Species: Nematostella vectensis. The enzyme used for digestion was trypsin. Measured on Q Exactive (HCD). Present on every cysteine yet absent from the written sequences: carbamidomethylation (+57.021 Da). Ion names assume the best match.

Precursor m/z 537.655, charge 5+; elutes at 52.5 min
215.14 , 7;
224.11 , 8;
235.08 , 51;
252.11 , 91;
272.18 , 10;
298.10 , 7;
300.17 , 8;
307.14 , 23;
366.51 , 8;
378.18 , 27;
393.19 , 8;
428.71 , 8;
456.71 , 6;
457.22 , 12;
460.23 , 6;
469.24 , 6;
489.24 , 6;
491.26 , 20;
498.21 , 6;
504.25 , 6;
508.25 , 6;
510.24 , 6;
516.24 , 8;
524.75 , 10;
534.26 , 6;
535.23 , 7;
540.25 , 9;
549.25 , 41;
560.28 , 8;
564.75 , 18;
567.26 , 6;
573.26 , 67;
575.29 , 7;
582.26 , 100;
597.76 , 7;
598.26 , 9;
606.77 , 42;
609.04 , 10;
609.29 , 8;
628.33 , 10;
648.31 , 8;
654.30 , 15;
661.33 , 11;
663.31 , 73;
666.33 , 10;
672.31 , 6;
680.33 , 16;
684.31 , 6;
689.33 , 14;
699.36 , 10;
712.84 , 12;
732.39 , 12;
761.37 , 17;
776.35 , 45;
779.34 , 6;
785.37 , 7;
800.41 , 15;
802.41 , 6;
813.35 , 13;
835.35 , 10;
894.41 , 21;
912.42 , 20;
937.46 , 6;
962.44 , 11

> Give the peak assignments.
224.11 = a2 | 235.08 = b2-NH3 | 252.11 = b2 | 298.10 = internal CH | 307.14 = y2 | 366.51 = y9+++ | 378.18 = y3 | 393.19 = b7++ | 428.71 = b8++ | 457.22 = b9++ | 460.23 = y8-H2O++ | 469.24 = y8++ | 491.26 = y4 | 534.26 = internal PGEIH | 535.23 = b5 | 540.25 = y9-H2O++ | 549.25 = y9++ | 573.26 = b11-H2O++ | 582.26 = b11++ | 597.76 = y10-H2O++ | 598.26 = y10-NH3++ | 606.77 = y10++ | 628.33 = y5 | 648.31 = b6 | 654.30 = y11-H2O++ | 663.31 = y11++ | 680.33 = b13++ | 699.36 = y6 | 712.84 = y12++ | 761.37 = y13++ | 785.37 = b7 | 800.41 = y7 | 937.46 = y8

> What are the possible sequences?
NHPGEIHAGYSPVLDCHTAHIACK
Estimated probability: 99%
Lower-ranked matches: none

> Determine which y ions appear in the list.
y2, y3, y4, y5, y6, y7, y8, y9, y10, y11, y12 and y13.